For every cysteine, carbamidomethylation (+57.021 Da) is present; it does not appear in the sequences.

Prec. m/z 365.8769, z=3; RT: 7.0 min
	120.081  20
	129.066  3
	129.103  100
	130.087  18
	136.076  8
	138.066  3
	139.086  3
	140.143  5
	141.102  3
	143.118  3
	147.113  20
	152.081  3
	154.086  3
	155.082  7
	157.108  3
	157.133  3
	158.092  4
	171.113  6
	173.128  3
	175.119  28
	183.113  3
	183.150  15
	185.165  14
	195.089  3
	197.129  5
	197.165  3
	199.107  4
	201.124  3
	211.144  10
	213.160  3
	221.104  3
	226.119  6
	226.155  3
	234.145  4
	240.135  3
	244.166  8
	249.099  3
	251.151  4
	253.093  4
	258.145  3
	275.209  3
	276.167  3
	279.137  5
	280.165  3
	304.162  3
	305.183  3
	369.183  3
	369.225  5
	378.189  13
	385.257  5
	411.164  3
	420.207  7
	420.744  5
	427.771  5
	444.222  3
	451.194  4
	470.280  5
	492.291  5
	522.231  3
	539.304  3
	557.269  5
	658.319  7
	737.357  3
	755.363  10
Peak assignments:
mz,ion
147.113,y1 +K
234.145,y2 +S
305.183,y3 +A
420.207,y4 +D
557.269,y5 +H
279.137,y5²⁺
658.319,y6 +T
755.363,y7 +P
378.189,y7²⁺
129.103,y1-H2O
130.087,y1-NH3
737.357,y7-H2O
369.183,y7-H2O²⁺
211.144,b2-NH3
411.164,internal HDAS
451.194,internal PTHD
522.231,internal PTHDA
Plausible peptides:
1. KVLPTHDASK (0.99)
Modifications: none; Monoisotopic mass: 1094.6084 Da; Error: +0.4 ppm; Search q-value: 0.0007; Species: Homo sapiens; Observed mass: 1094.609 Da; Peptide ends: one end was not made by the enzyme

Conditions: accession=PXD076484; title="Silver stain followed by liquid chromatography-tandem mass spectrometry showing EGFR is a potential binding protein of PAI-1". Biological source: Homo sapiens. Recorded for this sample: strain: Panc-1; material: pancreatic ductal adenocarcinoma cells; treatment: pull-down with bait Flag-PAI-1; extract: anti-Flag immunoprecipitate. The digesting enzyme was trypsin. Which instrument and fragmentation? Q Exactive Plus and HCD.